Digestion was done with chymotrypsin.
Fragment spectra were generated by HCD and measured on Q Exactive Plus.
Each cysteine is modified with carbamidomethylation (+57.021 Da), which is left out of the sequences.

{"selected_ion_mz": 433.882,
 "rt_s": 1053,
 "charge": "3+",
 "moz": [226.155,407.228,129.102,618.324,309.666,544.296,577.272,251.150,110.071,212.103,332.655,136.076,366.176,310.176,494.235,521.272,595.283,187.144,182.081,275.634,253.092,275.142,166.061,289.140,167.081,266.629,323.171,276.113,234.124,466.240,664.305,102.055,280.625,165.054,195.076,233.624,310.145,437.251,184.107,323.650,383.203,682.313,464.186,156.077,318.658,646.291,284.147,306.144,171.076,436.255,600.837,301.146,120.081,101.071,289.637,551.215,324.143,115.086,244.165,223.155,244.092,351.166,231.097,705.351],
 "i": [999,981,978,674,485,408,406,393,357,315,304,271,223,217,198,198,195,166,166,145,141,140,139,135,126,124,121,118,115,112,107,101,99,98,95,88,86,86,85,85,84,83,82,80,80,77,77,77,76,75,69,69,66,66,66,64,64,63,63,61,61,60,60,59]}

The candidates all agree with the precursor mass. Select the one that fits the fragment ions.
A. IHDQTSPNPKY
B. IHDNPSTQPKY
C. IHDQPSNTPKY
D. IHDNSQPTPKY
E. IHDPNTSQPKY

A, IHDQTSPNPKY. Matched b and y ions per candidate: 12 for A, 9 for B, 6 for C, 5 for D and 7 for E.

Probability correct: 0.99
Peak assignments: 226.155 internal-PK; 407.228 y3; 618.324 y5; 309.666 y5 2+; 577.272 b5-H2O; 251.150 b2; 110.071 immonium H; 212.103 internal-PN; 332.655 b6-H2O 2+; 136.076 immonium Y; 366.176 b3; 310.176 y2; 494.235 b4; 521.272 y4; 595.283 b5; 182.081 y1; 253.092 internal-HD; 289.140 b5-H2O 2+; 466.240 a4; 664.305 b6-H2O; 437.251 internal-PNPK; 184.107 internal-PN-CO; 682.313 b6; 101.071 immonium Q; 223.155 a2; 244.092 internal-DQ; 705.351 y6